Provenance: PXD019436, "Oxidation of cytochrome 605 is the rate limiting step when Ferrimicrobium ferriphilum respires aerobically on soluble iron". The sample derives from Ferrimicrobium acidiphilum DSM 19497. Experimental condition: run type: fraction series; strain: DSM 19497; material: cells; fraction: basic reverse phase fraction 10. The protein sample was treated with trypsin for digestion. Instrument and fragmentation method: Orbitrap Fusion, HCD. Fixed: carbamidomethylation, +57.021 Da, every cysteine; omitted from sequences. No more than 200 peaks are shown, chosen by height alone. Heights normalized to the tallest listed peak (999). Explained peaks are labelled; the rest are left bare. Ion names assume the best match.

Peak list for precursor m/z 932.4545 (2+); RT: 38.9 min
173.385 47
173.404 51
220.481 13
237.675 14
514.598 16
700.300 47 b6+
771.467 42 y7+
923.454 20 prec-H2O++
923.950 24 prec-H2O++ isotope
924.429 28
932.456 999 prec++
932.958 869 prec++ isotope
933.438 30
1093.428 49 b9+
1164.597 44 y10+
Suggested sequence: ARDNQDFMDALEVIAR (confidence 60%)
Measured neutral mass: 1862.894 Da